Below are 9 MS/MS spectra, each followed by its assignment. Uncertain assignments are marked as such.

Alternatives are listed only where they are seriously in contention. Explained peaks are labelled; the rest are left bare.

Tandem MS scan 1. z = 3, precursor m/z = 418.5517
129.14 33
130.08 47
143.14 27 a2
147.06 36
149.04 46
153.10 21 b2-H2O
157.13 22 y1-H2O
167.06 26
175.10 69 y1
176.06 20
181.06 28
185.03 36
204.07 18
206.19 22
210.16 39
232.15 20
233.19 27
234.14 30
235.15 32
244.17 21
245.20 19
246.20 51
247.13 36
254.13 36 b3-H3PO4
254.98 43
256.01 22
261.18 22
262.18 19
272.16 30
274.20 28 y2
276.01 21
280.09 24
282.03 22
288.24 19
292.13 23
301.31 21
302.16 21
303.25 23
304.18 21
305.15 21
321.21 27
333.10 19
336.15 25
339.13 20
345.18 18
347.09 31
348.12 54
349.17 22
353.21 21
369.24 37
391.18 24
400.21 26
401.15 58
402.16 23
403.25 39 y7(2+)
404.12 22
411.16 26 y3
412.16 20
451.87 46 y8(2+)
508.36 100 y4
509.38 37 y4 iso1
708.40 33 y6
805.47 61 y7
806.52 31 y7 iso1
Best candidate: LGT(ph)PPSLPHVR (98%)
Error: +0.3 ppm | Species: Mus musculus

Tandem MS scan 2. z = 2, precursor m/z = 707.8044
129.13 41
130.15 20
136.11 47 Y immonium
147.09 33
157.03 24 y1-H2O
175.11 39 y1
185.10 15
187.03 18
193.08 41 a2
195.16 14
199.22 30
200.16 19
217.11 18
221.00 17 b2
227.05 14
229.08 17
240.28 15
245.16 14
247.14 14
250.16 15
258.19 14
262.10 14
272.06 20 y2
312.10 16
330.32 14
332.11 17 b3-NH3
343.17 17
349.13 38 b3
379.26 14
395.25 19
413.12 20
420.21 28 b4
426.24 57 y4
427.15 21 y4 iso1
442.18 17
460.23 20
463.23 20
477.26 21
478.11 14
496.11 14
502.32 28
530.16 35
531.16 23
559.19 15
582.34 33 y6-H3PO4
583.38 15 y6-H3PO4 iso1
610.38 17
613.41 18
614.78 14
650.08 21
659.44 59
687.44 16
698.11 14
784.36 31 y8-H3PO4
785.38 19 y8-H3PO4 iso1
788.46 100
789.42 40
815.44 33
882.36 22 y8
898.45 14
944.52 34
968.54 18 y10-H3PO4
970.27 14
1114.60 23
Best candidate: GYQALSDSS(ph)PGPR (55%); GYQALS(ph)DSSPGPR (25%); GYQALSDS(ph)SPGPR (15%)
The site of the modification is ambiguous.
Species: Mus musculus

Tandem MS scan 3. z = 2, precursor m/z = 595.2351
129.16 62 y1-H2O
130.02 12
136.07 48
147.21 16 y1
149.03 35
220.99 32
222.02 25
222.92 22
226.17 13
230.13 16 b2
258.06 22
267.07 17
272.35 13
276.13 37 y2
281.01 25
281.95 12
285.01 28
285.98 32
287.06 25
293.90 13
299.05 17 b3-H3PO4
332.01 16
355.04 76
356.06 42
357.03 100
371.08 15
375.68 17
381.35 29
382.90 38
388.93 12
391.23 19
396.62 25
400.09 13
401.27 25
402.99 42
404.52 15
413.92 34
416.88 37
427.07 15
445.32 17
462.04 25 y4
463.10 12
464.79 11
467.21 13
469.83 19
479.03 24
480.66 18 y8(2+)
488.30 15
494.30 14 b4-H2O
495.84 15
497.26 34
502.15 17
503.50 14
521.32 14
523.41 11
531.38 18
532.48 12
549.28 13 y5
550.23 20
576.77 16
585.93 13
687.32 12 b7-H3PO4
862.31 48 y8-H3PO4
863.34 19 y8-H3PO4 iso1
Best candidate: TKS(ph)DESGEEK (95%)
Error: +0.8 ppm | Species: Mus musculus

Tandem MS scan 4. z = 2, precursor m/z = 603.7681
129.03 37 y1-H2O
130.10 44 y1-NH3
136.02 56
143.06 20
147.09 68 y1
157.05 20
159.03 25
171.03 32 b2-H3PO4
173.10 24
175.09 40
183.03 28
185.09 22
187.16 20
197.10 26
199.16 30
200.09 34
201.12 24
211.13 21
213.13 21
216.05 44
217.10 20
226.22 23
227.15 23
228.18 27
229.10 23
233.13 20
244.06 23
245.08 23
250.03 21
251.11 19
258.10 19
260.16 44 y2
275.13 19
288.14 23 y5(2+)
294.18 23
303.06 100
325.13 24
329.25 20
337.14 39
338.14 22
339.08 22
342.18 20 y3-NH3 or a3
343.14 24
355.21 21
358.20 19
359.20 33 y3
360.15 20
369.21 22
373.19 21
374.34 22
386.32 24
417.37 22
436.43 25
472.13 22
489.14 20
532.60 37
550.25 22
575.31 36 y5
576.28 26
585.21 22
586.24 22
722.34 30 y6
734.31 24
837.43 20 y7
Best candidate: TS(ph)TDFSEVIK (60%); T(ph)STDFSEVIK (35%)
The site of the modification is ambiguous.
Species: Mus musculus

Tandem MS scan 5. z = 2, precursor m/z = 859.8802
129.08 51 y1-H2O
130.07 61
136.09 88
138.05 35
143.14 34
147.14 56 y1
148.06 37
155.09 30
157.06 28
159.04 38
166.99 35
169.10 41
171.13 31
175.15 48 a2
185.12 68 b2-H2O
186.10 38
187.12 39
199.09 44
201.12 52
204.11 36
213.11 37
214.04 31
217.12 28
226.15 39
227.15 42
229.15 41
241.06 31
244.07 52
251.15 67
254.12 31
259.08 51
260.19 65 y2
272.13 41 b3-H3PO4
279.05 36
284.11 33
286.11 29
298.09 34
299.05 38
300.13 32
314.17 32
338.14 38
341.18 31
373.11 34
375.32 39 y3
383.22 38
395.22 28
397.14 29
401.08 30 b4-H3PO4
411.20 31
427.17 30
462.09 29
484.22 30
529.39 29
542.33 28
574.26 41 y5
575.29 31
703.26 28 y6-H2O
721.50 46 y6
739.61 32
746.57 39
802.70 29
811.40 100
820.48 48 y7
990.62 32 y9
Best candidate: SDS(ph)ETEGLVFAQDLK (35%); S(ph)DSETEGLVFAQDLK (30%); SDSET(ph)EGLVFAQDLK (30%)
The site of the modification is ambiguous.
Species: Mus musculus

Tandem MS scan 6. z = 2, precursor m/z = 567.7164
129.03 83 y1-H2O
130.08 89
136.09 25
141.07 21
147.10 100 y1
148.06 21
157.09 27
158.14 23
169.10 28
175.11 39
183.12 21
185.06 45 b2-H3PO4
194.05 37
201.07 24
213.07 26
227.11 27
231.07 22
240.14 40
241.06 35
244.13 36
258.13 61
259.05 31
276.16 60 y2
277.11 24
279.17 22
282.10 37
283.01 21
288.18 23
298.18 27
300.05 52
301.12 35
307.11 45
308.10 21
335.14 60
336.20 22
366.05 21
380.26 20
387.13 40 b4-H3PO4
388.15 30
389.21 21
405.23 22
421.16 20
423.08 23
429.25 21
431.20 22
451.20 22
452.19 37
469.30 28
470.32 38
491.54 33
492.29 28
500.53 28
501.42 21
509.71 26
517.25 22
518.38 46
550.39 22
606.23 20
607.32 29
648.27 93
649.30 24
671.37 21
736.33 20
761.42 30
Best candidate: S(ph)DAMMELEK with an M+1 precursor (99%)

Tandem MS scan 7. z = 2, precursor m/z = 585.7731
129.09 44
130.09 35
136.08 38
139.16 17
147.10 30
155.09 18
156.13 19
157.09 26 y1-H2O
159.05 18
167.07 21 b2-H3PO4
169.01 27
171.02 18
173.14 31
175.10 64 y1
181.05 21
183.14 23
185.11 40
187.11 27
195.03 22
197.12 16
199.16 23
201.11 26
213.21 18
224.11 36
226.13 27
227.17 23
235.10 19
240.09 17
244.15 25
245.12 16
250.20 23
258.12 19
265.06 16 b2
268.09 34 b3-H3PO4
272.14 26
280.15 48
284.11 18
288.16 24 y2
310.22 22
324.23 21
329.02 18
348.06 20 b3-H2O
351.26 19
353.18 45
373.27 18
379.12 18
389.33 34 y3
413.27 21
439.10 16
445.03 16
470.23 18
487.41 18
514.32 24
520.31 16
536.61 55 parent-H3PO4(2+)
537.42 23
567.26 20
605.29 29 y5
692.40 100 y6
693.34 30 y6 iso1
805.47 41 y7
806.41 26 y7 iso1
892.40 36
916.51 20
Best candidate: S(ph)PTLSTDTLR (75%); SPT(ph)LSTDTLR (25%)
The site of the modification is ambiguous.
Species: Mus musculus

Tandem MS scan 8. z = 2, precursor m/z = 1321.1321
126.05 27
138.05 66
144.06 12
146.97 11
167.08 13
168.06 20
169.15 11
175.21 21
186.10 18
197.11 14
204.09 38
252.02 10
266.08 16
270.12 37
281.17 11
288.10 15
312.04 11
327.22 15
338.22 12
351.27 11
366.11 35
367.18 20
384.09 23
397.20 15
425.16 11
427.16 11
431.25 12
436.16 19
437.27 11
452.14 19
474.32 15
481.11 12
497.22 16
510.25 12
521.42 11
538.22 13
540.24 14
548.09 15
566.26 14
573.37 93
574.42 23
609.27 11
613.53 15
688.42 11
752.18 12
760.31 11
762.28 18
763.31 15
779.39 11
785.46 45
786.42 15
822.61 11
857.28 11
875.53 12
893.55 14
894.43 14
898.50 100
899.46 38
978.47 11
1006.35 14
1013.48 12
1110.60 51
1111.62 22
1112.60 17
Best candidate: unknown

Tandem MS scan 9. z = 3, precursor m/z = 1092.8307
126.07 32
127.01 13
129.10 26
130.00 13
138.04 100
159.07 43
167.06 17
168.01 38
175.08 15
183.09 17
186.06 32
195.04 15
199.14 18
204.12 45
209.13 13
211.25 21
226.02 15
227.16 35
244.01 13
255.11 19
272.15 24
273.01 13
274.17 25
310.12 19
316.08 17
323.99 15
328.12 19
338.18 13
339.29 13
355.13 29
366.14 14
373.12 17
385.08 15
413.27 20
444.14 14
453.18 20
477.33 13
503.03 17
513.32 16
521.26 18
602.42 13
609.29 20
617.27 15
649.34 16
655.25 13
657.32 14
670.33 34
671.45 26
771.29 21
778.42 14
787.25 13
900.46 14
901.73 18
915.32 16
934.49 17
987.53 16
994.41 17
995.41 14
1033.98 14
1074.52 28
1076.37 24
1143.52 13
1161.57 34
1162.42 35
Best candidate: unknown

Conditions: Sampled organism(s): Mus musculus. The instrument in this experiment was Orbitrap Fusion Lumos. Fragment m/z values are accurate only to about 0.5.